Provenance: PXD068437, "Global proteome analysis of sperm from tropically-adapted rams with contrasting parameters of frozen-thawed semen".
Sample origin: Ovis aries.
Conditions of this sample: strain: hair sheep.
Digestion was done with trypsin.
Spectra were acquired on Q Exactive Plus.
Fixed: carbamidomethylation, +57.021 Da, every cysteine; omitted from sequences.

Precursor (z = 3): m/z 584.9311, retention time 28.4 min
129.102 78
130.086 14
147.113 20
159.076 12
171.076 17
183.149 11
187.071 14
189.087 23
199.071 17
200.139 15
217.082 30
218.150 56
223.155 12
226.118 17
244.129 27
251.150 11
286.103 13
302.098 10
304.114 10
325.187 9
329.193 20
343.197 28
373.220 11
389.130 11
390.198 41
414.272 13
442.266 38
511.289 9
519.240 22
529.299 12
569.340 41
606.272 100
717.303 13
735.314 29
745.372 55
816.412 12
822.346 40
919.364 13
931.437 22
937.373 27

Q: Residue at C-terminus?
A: Lysine (K).

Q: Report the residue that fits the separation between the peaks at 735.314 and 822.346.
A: The spacing of 87.032 matches serine (S), whose residue mass is 87.032.

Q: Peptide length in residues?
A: 17 residues.

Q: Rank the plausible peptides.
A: KDVVSTDADSESEGDAK, very strong

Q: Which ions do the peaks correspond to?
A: {"129.10": "y1-H2O", "130.09": "y1-NH3", "147.11": "y1", "159.08": "DA-CO internal", "171.08": "ST-H2O internal", "187.07": "DA internal", "189.09": "ST internal", "199.07": "TD-H2O internal", "200.14": "y2-H2O", "217.08": "TD internal", "218.15": "y2", "226.12": "b2-H2O", "244.13": "b2", "286.10": "STD-H2O internal", "302.10": "DAD internal", "304.11": "STD internal", "325.19": "b3-H2O", "343.20": "b3", "389.13": "DADS internal", "390.20": "y4", "414.27": "a4", "442.27": "b4", "511.29": "b5-H2O", "519.24": "y5", "529.30": "b5", "606.27": "y6", "717.30": "y7-H2O", "735.31": "y7", "745.37": "b7", "816.41": "b8", "822.35": "y8", "919.36": "y9-H2O", "931.44": "b9", "937.37": "y9"}